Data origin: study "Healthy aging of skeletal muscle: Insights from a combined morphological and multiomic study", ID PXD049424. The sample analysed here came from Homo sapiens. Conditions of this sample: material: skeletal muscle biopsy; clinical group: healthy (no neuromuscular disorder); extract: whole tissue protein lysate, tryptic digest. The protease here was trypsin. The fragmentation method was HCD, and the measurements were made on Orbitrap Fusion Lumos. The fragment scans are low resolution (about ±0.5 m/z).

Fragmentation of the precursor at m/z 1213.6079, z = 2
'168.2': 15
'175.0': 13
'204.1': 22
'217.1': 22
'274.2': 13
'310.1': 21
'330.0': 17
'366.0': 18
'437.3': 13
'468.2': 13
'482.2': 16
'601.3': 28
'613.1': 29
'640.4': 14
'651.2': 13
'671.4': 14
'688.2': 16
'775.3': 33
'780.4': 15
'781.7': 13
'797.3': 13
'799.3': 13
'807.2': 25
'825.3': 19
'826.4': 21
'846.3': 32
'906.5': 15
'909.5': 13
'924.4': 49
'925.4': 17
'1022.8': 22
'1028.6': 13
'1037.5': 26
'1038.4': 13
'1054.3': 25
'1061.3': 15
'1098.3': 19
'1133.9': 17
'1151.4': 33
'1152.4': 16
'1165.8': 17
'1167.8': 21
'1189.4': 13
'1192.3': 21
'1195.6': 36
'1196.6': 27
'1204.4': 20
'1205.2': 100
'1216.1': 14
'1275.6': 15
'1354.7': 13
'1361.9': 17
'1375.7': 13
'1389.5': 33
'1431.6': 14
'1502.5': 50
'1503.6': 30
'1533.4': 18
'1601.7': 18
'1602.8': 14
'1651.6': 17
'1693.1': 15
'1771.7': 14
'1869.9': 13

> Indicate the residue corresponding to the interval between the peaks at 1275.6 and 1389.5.
Delta = 113.9; match: asparagine (N) (residue mass 114.0).

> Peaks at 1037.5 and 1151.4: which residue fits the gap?
The distance between the peaks is 113.9, which fits the residue mass of asparagine (N), 114.0.

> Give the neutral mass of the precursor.
The neutral mass is 2425.201 Da, from (m/z − 1.00728) × 2.

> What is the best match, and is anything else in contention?
ESLIMNHVLNTSQLASSYQYK (secure)

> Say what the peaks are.
310.1 [y2]; 601.3 [y4]; 775.3 [y6]; 846.3 [y7]; 1275.6 [y11]; 1389.5 [y12]; 1502.5 [y13]; 1601.7 [y14]; 217.1 [b2]; 330.0 [b3]; 825.3 [b7]; 924.4 [b8]; 1037.5 [b9]; 1151.4 [b10]; 1651.6 [b15]; 826.4 [b15(2+)]; 906.5 [b8-H2O]; 797.3 [a7]; 688.2 [y5 or b6]; 1204.4 [p-H2O(2+)]; 925.4 [b8 isotope]; 1038.4 [b9 isotope]; 1152.4 [b10 isotope]; 1503.6 [y13 isotope]; 1602.8 [y14 isotope]

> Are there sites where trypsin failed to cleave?
Zero.